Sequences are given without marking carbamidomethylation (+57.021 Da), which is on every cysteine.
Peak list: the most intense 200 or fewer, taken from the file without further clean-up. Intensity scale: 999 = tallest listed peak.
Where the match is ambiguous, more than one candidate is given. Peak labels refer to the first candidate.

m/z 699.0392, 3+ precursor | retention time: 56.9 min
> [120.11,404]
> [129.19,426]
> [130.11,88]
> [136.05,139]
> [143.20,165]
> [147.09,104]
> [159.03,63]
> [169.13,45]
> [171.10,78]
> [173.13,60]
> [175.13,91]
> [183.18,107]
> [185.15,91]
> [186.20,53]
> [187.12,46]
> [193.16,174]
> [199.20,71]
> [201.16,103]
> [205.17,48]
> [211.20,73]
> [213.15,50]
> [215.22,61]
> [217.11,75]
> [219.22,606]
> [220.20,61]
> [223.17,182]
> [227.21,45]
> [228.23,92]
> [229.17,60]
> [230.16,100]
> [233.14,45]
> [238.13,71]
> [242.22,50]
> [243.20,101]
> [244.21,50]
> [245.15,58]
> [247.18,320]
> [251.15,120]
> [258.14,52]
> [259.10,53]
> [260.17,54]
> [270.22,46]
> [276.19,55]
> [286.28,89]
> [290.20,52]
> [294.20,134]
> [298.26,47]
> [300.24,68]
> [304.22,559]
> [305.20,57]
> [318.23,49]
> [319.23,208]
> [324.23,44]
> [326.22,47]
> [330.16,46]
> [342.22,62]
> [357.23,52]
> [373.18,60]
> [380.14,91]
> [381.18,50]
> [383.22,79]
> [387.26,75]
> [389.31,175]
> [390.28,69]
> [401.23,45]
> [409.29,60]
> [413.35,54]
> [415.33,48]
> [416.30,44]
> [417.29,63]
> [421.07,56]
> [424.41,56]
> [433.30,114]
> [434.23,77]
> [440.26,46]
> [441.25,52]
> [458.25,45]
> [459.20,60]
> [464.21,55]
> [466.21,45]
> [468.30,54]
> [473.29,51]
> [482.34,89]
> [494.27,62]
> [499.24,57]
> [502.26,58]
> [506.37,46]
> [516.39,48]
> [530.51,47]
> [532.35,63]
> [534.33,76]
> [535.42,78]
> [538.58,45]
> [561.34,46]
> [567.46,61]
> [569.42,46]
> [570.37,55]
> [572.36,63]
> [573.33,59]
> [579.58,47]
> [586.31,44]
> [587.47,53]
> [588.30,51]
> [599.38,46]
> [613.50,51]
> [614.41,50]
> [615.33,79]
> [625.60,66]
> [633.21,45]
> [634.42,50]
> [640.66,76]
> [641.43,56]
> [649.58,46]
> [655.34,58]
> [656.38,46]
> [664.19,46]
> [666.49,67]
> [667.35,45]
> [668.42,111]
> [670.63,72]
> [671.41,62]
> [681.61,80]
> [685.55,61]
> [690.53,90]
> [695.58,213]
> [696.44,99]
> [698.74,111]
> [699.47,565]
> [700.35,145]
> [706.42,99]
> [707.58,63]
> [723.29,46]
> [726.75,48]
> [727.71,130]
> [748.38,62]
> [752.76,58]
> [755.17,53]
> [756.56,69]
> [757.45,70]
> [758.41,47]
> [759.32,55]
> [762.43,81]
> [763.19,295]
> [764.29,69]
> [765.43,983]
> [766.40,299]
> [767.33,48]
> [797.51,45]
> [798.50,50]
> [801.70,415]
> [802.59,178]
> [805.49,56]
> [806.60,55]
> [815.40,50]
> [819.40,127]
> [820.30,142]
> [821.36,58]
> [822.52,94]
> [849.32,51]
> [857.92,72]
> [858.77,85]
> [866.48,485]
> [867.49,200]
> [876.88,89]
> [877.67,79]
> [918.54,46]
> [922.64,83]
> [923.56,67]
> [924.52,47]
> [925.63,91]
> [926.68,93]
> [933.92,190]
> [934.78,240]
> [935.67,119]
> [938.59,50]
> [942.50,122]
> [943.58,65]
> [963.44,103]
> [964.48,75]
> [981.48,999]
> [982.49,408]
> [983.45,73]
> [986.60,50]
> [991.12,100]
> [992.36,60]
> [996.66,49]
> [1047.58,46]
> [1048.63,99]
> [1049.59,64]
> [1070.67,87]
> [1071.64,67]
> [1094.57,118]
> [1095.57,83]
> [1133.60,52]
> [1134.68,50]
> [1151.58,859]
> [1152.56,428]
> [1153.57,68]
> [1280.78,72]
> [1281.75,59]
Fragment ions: 147.09 = y(1) +K; 294.20 = y(2) +F; 409.29 = y(3) +D; 572.36 = y(4) +Y; 942.50 = y(7) +WAL; 1070.67 = y(8) +K; 1280.78 = y(10) +PI; 934.78 = y(15)(2+); 228.23 = b(2) +VK; 357.23 = b(3) +E; 815.40 = b(7); 762.43 = b(13)(2+); 129.19 = y(1)-H2O; 668.42 = b(6)-H2O or y(5)-NH3; 120.11 = imm(F); 136.05 = imm(Y); 159.03 = imm(W); 943.58 = y(7)+i; 1071.64 = y(8)+i; 1281.75 = y(10)+i
Peptide: VKEETVEPIKWALYDFK - fairly high, 90%
Molecular formula: C100H151N21O28
Precursor mass error: -3.8 ppm
Intensity explained: 11%
Bonds covered: 9 of 16
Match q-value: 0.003
Observed mass: 2094.096 Da

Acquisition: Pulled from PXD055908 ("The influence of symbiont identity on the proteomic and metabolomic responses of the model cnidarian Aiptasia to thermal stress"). Organism of origin: Exaiptasia diaphana. Conditions of this sample: material: host tissue fraction (symbionts removed). Protease for the digest: trypsin. Spectra from Orbitrap Fusion Lumos, fragmentation method HCD. MS2 resolution: low (0.5 m/z tolerance).